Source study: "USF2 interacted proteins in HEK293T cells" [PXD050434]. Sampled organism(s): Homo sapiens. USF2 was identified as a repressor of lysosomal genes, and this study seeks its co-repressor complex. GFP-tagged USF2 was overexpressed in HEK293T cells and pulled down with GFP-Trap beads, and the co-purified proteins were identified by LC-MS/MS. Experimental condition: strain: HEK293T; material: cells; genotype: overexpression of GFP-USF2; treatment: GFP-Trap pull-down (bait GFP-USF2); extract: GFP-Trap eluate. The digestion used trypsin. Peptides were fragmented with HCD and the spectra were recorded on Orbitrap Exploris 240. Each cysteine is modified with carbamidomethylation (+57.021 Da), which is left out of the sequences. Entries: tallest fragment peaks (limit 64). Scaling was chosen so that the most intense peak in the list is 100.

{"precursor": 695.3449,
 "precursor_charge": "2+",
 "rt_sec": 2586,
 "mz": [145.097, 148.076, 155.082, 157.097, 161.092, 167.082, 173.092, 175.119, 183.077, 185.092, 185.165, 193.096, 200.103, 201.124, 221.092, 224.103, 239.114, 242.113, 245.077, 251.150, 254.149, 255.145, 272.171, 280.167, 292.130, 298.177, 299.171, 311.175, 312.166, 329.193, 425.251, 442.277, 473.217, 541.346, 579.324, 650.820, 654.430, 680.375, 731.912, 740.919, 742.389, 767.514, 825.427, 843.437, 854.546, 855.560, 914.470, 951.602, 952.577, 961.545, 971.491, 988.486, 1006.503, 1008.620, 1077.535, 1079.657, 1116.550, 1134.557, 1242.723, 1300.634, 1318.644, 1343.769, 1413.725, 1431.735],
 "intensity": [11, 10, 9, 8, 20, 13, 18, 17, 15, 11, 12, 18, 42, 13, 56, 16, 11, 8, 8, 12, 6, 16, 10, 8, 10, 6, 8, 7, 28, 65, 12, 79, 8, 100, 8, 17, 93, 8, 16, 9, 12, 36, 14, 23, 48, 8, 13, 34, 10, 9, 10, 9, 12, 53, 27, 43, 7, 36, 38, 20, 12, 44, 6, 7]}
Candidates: {"AQVTELEDELTAA": "50%"}
Precursor neutral mass: 1388.675 Da
Labelled peaks: 161.09: y2 +AA, 1318.64: y12, 200.10: b2 +AQ, 299.17: b3 +V, 1300.63: b12, 183.08: b2-NH3